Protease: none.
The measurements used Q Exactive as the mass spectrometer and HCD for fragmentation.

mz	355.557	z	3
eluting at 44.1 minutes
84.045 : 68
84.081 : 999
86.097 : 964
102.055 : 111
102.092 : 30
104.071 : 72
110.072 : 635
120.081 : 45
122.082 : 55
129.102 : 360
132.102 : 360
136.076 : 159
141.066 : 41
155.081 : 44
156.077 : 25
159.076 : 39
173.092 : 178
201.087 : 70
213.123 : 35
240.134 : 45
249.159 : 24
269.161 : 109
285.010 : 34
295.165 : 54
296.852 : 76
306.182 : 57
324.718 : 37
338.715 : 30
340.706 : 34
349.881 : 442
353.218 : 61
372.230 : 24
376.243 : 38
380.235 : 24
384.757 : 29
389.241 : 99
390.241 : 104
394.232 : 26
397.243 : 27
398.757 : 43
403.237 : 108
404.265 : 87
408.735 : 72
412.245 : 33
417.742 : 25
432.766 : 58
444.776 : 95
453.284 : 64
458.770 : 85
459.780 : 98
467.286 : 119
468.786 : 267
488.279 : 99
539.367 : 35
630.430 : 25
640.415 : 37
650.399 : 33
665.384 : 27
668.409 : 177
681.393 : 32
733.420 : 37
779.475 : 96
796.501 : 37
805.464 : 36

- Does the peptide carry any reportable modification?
  No modifications to list.

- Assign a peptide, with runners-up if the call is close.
  KEAVRLVHL (0.98)

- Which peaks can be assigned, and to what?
  84.045 [E-H2O immonium], 84.081 [K-NH3 immonium], 86.097 [L/I immonium], 102.055 [E immonium], 110.072 [H immonium], 132.102 [y1], 173.092 [int EA-CO], 201.087 [int EA], 240.134 [b2-H2O], 269.161 [y2], 340.706 [b6-NH3²⁺], 349.881 [parent-NH3³⁺], 390.241 [b7-NH3²⁺], 398.757 [b7²⁺], 404.265 [y7²⁺], 458.770 [b8-NH3²⁺], 459.780 [y8-H2O²⁺], 467.286 [b8²⁺], 468.786 [y8²⁺], 779.475 [b7-NH3], 796.501 [b7]

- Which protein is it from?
  U3 small nucleolar RNA-associated protein 18 homolog (UTP18, Q9Y5J1), residues 496 to 504.

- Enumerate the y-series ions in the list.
  y1, y2, y7 and y8.

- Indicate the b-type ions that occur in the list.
  b7 and b8.